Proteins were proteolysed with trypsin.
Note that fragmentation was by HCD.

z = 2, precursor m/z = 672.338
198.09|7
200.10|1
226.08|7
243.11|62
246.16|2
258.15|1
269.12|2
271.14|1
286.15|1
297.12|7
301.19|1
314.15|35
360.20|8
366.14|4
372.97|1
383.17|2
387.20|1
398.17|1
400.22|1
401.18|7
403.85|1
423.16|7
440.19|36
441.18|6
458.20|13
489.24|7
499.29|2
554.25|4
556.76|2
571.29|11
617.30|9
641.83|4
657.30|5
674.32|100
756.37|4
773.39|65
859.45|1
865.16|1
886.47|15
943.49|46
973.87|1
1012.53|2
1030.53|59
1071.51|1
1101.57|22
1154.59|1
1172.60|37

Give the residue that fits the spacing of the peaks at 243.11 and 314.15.
The peaks are 71.04 apart, matching alanine (A) with residue mass 71.04.

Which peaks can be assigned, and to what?
b2-NH3 226.08 | b2 243.11 | y2 246.16 | a3 286.15 | b3-NH3 297.12 | b3 314.15 | y3 360.20 | b4-H2O 383.17 | y7²⁺ 387.20 | b4 401.18 | b5-H2O 440.19 | b5 458.20 | y4 489.24 | b6-NH3 554.25 | b6 571.29 | y5 617.30 | y6-NH3 657.30 | y6 674.32 | y7-NH3 756.37 | y7 773.39 | y8 886.47 | y9 943.49 | y10-H2O 1012.53 | y10 1030.53 | y11 1101.57 | y12-H2O 1154.59 | y12 1172.60

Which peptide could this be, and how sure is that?
(+43.01)-QAASGLVGQENAR - very high